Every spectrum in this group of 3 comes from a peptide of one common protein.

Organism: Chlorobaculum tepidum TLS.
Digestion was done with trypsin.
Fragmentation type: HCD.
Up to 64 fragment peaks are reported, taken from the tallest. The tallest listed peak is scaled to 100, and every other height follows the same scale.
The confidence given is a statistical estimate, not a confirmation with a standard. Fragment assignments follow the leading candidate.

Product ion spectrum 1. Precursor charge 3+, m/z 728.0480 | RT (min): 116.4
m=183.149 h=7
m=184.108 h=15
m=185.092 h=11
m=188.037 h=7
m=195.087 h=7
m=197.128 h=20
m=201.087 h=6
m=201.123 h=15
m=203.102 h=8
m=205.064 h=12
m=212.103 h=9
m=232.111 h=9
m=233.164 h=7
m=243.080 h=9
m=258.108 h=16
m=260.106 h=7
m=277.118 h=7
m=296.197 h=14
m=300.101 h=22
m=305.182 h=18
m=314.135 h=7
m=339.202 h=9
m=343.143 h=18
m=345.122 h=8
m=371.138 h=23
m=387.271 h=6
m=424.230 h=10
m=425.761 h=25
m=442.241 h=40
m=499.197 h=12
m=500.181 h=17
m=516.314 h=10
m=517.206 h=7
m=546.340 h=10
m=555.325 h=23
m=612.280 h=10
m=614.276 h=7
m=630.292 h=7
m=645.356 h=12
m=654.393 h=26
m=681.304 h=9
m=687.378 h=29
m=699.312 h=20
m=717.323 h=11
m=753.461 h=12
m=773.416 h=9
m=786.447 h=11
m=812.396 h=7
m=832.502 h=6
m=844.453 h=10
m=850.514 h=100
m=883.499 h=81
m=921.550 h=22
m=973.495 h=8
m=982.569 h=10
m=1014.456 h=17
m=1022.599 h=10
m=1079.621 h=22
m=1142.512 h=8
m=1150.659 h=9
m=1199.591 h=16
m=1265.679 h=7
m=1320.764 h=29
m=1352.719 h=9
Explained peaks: y3 305.182, y4 442.241, y5 555.325, y6 654.393, y7 753.461, y8 850.514, y8++ 425.761, y9 921.550, y10 1022.599, y11 1079.621, y12 1150.659, y13 1265.679, y14 1352.719, b2 260.106, b5 517.206, b6 630.292, b7 717.323, y4-H2O 424.230, y8-H2O 832.502, b2-NH3 243.080, b3-NH3 300.101, b4-NH3 371.138, b5-H2O 499.197, b5-NH3 500.181, b6-H2O 612.280, b7-H2O 699.312, b8-H2O 812.396, b10-H2O 1014.456, b12-H2O 1142.512, a2 232.111, internal-HG 195.087, internal-PV 197.128, internal-AE 201.087, internal-IS 201.123, internal-GAE 258.108, internal-PVV 296.197, internal-PVVIH 546.340
Best match: QMGAEISLSDAGTAPVVIHGTK
Estimated confidence: strong
Likely also present: TTEFLWQEGHTAHATPEEAQEEVIR (4+), giving b2 203.102, y3 387.271, y4 516.314, y5 645.356, y6 773.416, y7 844.453, y8 973.495, y10 1199.591

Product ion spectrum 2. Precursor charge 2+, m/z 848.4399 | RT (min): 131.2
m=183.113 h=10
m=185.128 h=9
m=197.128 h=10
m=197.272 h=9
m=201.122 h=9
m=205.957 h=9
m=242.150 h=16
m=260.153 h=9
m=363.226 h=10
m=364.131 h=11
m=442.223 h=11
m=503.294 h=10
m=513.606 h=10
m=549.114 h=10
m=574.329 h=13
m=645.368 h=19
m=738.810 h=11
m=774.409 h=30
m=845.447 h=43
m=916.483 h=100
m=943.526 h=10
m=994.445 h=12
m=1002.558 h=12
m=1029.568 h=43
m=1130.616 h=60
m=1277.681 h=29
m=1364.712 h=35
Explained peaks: y5 503.294, y6 574.329, y7 645.368, y8 774.409, y9 845.447, y10 916.483, y11 1029.568, y12 1130.616, y13 1277.681, y14 1364.712, b2 185.128, internal-SL-H2O 183.113, internal-SL 201.122
Best match: IAM(ox)SFTIAAEAAGASLR
Estimated confidence: very strong

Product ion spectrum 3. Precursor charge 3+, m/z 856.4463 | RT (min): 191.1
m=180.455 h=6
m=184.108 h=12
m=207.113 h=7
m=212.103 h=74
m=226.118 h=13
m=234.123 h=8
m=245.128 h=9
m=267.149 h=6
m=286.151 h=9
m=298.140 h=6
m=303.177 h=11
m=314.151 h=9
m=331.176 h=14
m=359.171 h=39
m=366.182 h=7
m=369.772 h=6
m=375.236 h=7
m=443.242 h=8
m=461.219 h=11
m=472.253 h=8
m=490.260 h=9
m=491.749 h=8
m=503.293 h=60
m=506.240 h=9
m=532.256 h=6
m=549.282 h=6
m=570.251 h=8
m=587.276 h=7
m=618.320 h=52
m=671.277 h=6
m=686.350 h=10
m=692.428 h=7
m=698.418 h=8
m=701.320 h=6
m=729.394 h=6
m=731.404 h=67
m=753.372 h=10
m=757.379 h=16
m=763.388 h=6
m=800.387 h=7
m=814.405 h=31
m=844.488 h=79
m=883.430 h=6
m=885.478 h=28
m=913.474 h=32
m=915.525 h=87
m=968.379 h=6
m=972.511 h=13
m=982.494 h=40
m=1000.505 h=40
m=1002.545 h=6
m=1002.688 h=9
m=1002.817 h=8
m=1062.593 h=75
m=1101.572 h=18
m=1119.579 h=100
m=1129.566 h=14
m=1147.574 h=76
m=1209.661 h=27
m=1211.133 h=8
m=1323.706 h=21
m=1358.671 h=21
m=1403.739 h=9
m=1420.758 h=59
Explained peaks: y2 303.177, y4 503.293, y5 618.320, y6 731.404, y7 844.488, y8 915.525, y9 1062.593, y10 1209.661, y11 1323.706, y12 1420.758, b4 472.253, b5 587.276, b6 686.350, b7 757.379, b8 814.405, b9 913.474, b10 1000.505, b11 1147.574, b13 1358.671, b14++ 753.372, b22++ 1211.133, y2-NH3 286.151, y12-NH3 1403.739, b3-H2O 298.140, b5-NH3 570.251, b10-H2O 982.494, b10-H2O++ 491.749, b11-H2O 1129.566, a7 729.394, a9 885.478, a10 972.511, a11 1119.579, internal-PN-CO 184.108, internal-PN 212.103, internal-FP 245.128, internal-FPN 359.171, internal-FFA 366.182, internal-FPNF 506.240
Best match: LSDRDVAGVSFPNFFALIDSLRQ
Estimated confidence: very strong

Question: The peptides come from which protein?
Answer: 3-phosphoshikimate 1-carboxyvinyltransferase (aroA, Q8KB71).

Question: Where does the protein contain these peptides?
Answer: QMGAEISLSDAGTAPVVIHGTK (135-156), IAMSFTIAAEAAGASLR (395-411), LSDRDVAGVSFPNFFALIDSLRQ (412-434).

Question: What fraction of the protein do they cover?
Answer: Coverage = 62/434 residues = 14%.